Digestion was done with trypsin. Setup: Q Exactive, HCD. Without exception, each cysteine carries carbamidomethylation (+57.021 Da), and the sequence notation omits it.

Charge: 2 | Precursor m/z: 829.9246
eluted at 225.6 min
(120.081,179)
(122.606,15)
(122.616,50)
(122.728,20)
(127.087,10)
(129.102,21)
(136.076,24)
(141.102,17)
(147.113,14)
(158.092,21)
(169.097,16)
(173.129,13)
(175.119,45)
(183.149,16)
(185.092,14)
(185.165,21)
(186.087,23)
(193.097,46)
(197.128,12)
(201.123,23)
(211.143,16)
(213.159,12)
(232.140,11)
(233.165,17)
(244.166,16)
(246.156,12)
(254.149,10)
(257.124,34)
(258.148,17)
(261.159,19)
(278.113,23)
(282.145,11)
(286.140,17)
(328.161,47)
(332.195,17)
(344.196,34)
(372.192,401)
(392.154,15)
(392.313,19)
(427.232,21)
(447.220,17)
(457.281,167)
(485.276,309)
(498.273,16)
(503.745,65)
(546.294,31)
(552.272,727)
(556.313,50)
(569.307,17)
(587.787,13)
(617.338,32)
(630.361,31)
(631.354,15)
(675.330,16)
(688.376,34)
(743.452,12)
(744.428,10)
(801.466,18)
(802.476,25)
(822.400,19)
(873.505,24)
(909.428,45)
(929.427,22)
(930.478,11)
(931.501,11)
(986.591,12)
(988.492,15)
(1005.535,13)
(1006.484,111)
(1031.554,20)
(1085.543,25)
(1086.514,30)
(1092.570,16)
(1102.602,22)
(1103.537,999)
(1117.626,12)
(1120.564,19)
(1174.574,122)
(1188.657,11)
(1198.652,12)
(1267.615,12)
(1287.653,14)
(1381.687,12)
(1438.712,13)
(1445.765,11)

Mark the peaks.
ion	m/z
y1	175.12
y4	546.29
y5	675.33
y6	822.40
y7	909.43
y8	1006.48
y8^2	503.75
y9	1103.54
y9^2	552.27
y10	1174.57
y10^2	587.79
y11	1287.65
b3	372.19
b4	485.28
b5	556.31
y1-17	158.09
y9-17	1086.51
a2	197.13
a3	344.20
a4	457.28
internal AP-28	141.10
internal AP	169.10
internal PS	185.09
internal IF-28	233.17
internal IF	261.16
internal PPS	282.15
internal FLA	332.20
imm(F)	120.08

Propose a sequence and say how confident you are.
(pyro)-QIFLAPPSFEELER
Posterior probability: 99%